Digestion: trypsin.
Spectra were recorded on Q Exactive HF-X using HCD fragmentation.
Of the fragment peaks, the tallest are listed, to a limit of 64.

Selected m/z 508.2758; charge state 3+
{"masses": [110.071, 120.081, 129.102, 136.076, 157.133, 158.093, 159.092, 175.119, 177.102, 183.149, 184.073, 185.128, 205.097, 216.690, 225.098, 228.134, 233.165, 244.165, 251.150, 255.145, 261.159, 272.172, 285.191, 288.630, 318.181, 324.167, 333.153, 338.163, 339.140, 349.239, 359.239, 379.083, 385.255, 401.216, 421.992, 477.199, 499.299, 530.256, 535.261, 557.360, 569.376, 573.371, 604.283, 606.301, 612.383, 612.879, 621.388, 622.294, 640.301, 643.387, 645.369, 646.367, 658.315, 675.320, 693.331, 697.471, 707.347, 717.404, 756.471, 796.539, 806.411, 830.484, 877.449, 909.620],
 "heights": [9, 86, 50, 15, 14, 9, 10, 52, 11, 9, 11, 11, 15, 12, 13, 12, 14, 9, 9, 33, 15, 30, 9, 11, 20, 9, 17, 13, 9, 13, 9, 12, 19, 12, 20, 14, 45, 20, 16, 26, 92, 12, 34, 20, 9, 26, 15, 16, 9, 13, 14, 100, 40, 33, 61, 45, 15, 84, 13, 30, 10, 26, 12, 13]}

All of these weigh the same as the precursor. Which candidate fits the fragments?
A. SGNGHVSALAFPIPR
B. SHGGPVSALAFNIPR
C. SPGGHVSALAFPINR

Option B.

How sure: confident, 99%
Annotation: 175.119 y1, 272.172 y2, 385.255 y3, 499.299 y4, 646.367 y5, 717.404 y6, 830.484 y7, 225.098 b2, 339.140 b4, 535.261 b6, 622.294 b7, 693.331 b8, 806.411 b9, 877.449 b10, 158.093 y1-NH3, 255.145 y2-NH3, 604.283 b7-H2O, 675.320 b8-H2O, 338.163 b8-H2O++, 157.133 int(AL-CO), 185.128 int(AL), 228.134 int(NI), 333.153 int(AFN), 110.071 Imm-H, 120.081 Imm-F